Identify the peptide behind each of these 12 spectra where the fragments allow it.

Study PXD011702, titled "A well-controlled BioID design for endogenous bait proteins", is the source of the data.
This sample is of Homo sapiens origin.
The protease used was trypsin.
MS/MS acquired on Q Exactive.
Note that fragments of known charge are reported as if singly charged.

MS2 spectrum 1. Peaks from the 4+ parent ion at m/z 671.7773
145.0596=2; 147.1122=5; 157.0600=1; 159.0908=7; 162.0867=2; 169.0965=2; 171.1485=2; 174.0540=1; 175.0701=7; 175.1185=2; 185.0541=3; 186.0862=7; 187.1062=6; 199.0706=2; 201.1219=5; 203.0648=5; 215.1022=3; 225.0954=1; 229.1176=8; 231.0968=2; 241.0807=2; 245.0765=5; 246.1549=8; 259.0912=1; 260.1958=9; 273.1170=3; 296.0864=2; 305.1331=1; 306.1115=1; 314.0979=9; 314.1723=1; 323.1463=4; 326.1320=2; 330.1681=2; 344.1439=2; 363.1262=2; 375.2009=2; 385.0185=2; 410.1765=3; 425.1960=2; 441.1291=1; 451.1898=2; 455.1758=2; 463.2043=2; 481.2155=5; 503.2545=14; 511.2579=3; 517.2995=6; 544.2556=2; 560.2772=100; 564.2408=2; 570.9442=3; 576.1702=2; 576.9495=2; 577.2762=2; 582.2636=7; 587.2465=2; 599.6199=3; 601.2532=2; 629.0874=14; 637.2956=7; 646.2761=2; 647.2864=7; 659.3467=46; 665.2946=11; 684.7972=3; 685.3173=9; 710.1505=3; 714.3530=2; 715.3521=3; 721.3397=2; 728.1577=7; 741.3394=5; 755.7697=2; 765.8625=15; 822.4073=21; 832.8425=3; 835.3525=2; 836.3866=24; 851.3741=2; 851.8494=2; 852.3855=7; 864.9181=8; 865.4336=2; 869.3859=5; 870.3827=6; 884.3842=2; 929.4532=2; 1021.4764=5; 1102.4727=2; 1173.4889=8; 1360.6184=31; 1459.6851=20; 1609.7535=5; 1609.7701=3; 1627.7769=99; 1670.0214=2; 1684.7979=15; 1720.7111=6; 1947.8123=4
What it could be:
  DSEEDVVETPAVSHDEHTHQEIK plus an iron(III) ion in place of three protons (+52.911 Da), site not determined, probability 0.90
Marked peaks:
y1	147.1122
a2	175.0701
b2-H2O	185.0541
b2	203.0648
y2	260.1958
DVV internal	314.1723
EDV-H2O internal	326.1320
EDV internal	344.1439
b3	385.0185
y10³⁺	425.1960
y8²⁺	511.2579
y4	517.2995
y15³⁺	576.9495
b5	629.0874
y10²⁺	637.2956
b6-H2O	710.1505
y12-H2O²⁺	721.3397
b6	728.1577
y13²⁺	765.8625
y15²⁺	864.9181
y16²⁺	929.4532
y11	1360.6184
y12	1459.6851
y14-H2O	1609.7701
y14	1627.7769

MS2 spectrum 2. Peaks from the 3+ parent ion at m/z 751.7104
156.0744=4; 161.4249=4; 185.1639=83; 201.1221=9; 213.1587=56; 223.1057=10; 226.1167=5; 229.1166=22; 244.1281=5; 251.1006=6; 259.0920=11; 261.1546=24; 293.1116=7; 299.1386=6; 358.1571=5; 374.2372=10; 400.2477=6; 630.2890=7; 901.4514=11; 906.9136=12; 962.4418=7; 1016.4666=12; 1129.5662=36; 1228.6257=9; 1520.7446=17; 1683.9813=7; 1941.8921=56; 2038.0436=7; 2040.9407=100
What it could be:
  LVVEEYYEVLDHCSSILNK, probability 0.90
Marked peaks:
a2	185.1639
SI internal	201.1221
b2	213.1587
VE internal	229.1166
y2-NH3	244.1281
EE internal	259.0920
y2	261.1546
EY internal	293.1116
VEE internal	358.1571
y3	374.2372
y8	901.4514
y15²⁺	906.9136
y16-H2O²⁺	962.4418
y9	1016.4666
y10	1129.5662
y11	1228.6257
y13	1520.7446
y16	1941.8921
y17	2040.9407

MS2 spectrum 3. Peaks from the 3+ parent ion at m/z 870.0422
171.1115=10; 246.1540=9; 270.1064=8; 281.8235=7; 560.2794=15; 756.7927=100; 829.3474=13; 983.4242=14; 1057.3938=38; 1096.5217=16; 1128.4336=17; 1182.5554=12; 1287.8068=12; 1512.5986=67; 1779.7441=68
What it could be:
  GTEAGQVGEPGIPTGEAGPSC[+119.0041]SSASDK, probability 0.35
  other, probability 0.65
Marked peaks:
GI internal	171.1115
b3-H2O	270.1064
y15²⁺	756.7927
b11	983.4242
y10	1057.3938
b12	1096.5217
y11	1128.4336
y15	1512.5986
y18	1779.7441

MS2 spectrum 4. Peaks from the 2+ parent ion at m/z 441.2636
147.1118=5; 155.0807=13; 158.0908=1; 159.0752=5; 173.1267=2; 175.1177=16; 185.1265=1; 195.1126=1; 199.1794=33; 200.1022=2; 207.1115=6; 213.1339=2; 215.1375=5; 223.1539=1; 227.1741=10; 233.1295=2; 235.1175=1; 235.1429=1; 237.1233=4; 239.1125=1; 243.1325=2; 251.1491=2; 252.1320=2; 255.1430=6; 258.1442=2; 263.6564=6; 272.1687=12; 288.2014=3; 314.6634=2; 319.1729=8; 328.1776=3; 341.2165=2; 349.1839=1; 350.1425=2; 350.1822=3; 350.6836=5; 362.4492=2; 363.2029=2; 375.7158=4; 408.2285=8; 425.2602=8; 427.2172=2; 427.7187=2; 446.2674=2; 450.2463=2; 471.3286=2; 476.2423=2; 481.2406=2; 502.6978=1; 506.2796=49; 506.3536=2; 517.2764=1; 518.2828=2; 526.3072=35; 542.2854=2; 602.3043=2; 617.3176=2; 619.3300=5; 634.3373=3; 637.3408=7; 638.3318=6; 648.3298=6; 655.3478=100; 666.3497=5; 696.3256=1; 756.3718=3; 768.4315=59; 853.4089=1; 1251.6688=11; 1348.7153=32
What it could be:
  ILETHLR, probability 0.99
PTMs: none | Formula: C39H68N12O11 | Theoretical neutral mass: 880.5131 Da | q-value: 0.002
Marked peaks:
y1-NH3	158.0908
y1	175.1177
a2	199.1794
LE-CO internal	215.1375
HL-CO internal	223.1539
b2	227.1741
TH internal	239.1125
LE internal	243.1325
HL internal	251.1491
y4-NH3²⁺	255.1430
y4²⁺	263.6564
y2	288.2014
y5-H2O²⁺	319.1729
y5²⁺	328.1776
y6-H2O²⁺	375.7158
y3-NH3	408.2285
y3	425.2602
LETH internal	481.2406
y4	526.3072
y5-H2O	637.3408
y5	655.3478
y6	768.4315

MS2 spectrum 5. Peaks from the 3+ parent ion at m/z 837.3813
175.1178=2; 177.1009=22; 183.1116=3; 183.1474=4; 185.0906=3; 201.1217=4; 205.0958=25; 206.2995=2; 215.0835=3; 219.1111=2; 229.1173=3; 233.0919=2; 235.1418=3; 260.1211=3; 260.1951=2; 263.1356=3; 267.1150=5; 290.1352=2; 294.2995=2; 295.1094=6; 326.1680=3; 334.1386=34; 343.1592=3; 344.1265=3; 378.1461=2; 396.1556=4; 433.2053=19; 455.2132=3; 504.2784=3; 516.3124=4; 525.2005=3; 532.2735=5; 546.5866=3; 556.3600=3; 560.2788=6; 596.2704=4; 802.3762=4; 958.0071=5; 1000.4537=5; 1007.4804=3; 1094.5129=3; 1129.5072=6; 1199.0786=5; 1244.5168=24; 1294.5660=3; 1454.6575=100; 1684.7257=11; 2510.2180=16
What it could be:
  GFEVVYMTEPIDEYC[+119.0041]VQQLK, probability 0.40
  other, probability 0.60
Marked peaks:
a2	177.1009
EV-CO internal	201.1217
b2	205.0958
MT-H2O internal	215.0835
EV internal	229.1173
MT internal	233.0919
VY-CO internal	235.1418
y2	260.1951
VY internal	263.1356
YM-CO internal	267.1150
YM internal	295.1094
PID internal	326.1680
b3	334.1386
YMT-H2O internal	378.1461
YMT internal	396.1556
b4	433.2053
EPID internal	455.2132
a5	504.2784
y4	516.3124
YMTE internal	525.2005
b5	532.2735
y7	1000.4537
y9	1244.5168
y11	1454.6575

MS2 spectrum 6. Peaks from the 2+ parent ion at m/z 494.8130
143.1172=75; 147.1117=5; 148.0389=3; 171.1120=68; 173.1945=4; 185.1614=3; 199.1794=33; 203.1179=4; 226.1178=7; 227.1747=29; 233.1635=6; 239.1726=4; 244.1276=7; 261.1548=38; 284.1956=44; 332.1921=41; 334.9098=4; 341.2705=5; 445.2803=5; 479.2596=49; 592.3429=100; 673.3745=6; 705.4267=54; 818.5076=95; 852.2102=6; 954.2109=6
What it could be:
  AVLLLFANK, probability 0.99
PTMs: none | Formula: C48H81N11O11 | Theoretical neutral mass: 987.6117 Da | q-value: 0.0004
Marked peaks:
a2	143.1172
y1	147.1117
b2	171.1120
LL-CO internal	199.1794
LL internal	227.1747
y2-NH3	244.1276
y2	261.1548
b3	284.1956
y3	332.1921
LLFA internal	445.2803
y4	479.2596
y5	592.3429
y6	705.4267
y7	818.5076

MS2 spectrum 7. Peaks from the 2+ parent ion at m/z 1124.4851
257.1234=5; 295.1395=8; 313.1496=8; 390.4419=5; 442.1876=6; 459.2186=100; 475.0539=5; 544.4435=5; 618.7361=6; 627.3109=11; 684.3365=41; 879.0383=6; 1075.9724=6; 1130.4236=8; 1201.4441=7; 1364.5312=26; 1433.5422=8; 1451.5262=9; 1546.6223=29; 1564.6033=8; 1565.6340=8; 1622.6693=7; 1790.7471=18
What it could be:
  NSMHVDMADEAYSIGPAPSQQ, probability 0.90
PTMs: none | Formula: C93H142N26O35S2 | Theoretical neutral mass: 2246.9572 Da | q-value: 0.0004
Marked peaks:
y2-H2O	257.1234
PSQ-H2O internal	295.1395
PSQ internal	313.1496
y4-NH3	442.1876
y4	459.2186
y6	627.3109
y7	684.3365
b10	1130.4236
b11	1201.4441
b12	1364.5312
b13-H2O	1433.5422
b14-H2O	1546.6223

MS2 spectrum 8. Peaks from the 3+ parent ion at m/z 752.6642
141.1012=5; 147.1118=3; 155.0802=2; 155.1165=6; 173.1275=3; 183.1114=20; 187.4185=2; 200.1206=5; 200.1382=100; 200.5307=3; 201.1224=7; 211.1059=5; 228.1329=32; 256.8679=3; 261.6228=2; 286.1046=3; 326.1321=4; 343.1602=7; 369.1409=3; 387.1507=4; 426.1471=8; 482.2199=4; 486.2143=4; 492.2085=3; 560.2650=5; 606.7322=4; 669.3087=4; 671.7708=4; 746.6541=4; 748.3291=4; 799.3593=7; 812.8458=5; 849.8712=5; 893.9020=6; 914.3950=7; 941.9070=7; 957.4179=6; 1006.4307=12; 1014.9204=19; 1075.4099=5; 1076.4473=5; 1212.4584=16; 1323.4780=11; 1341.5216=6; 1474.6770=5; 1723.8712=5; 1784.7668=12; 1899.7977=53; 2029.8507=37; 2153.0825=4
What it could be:
  NLDSTTVAIHDEEIYC[+305.0682]K, probability 0.35
  other, probability 0.65
Marked peaks:
y1	147.1118
TV-CO internal	173.1275
TV-H2O internal	183.1114
a2	200.1382
TV internal	201.1224
b2-NH3	211.1059
b2	228.1329
b3-NH3	326.1321
b3	343.1602
precursor-H2O³⁺	746.6541
y11²⁺	812.8458
y14²⁺	957.4179
y15²⁺	1014.9204
y8-H2O	1323.4780
y8	1341.5216

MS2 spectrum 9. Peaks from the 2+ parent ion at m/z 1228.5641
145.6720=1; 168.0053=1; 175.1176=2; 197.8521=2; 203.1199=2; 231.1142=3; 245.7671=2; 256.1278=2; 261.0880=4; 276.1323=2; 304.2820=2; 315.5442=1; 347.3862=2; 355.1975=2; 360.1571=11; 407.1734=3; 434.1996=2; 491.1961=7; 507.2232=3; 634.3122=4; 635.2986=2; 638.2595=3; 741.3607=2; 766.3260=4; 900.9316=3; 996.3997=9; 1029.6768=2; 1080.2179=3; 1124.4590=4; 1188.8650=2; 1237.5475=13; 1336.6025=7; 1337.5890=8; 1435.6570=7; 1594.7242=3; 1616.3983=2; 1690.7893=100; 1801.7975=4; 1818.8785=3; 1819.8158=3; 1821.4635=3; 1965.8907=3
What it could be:
  VMEMFQPSAVVLQCGSDSLSGDR, probability 0.90
Marked peaks:
y1	175.1176
a2	203.1199
b2	231.1142
PSA internal	256.1278
ME internal	261.0880
FQ internal	276.1323
PSAV internal	355.1975
b3	360.1571
MFQ internal	407.1734
y4	434.1996
b4	491.1961
y6	634.3122
b5	638.2595
b6	766.3260
y18-H2O²⁺	900.9316
y10	996.3997
y11	1124.4590
y12	1237.5475
y13	1336.6025
y14	1435.6570
y17	1690.7893
y18-NH3	1801.7975
y18	1818.8785
y19	1965.8907

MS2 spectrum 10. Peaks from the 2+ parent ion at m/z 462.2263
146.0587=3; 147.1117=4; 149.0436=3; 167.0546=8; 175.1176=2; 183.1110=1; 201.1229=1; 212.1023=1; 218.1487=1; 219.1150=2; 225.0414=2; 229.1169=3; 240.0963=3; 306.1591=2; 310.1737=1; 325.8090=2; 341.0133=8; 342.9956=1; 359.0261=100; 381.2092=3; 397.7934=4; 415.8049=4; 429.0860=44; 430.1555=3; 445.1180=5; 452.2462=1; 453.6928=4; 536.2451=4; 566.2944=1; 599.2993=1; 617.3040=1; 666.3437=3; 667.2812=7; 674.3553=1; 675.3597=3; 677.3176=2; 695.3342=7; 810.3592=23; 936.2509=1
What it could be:
  IDENAYAK, probability 0.99
PTMs: none | Formula: C40H62N10O15 | Theoretical neutral mass: 922.4396 Da | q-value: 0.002
Marked peaks:
y1	147.1117
a2	201.1229
y2	218.1487
b2	229.1169
y3	381.2092
y4	452.2462
y5	566.2944
y6-H2O	677.3176
y6	695.3342
y7	810.3592

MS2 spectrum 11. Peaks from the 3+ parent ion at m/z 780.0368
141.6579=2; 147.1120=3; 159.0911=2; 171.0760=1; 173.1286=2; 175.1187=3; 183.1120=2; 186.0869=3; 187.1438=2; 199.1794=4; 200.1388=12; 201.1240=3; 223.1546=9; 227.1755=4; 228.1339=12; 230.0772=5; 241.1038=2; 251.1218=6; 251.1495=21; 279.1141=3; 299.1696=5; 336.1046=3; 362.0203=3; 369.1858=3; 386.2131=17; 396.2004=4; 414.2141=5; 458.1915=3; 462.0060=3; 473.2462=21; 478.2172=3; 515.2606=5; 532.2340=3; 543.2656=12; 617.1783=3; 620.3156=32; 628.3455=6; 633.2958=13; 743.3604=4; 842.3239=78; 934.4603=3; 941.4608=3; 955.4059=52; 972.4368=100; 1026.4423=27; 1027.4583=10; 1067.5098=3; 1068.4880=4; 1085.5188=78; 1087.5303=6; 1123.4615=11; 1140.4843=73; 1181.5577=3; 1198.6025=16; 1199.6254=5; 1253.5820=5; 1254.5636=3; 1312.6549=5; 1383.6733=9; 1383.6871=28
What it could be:
  HLYTLDGGDIINALC[+119.0041]FSPNR, probability 0.40
  other, probability 0.60
Marked peaks:
y1	175.1187
NA internal	186.0869
II-CO internal	199.1794
IN-CO internal	200.1388
a2	223.1546
II internal	227.1755
IN internal	228.1339
DGG internal	230.0772
b2	251.1495
INA internal	299.1696
LC[+119.0041] internal	336.1046
y3-NH3	369.1858
y3	386.2131
b3-H2O	396.2004
b3	414.2141
y4	473.2462
y7²⁺	478.2172
b4	515.2606
b10²⁺	543.2656
y5	620.3156
b5	628.3455
b6	743.3604
y6	842.3239
y7	955.4059
b9	972.4368
y8	1026.4423
b10-H2O	1067.5098
b10	1085.5188
y9-NH3	1123.4615
y9	1140.4843
b11	1198.6025
y10	1253.5820
b12	1312.6549
b13	1383.6871

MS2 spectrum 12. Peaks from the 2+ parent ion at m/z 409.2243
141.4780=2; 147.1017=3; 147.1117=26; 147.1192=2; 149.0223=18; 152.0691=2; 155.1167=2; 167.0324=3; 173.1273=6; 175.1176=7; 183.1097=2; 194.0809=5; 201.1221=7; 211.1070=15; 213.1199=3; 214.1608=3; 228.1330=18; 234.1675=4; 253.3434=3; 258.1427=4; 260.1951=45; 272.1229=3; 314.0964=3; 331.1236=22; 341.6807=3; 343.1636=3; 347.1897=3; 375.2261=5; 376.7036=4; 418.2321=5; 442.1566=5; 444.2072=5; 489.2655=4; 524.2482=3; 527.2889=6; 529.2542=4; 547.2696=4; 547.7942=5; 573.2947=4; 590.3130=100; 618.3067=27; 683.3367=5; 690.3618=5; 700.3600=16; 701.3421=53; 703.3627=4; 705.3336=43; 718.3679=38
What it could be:
  VQTNDLK, probability 0.99
PTMs: none | Formula: C34H60N10O13 | Theoretical neutral mass: 816.4341 Da | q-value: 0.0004
Marked peaks:
y1	147.1117
b2-NH3	211.1070
b2	228.1330
y2	260.1951
TND internal	331.1236
y3	375.2261
TNDL internal	444.2072
y4	489.2655
y5	590.3130
y6-H2O	700.3600
y6-NH3	701.3421
y6	718.3679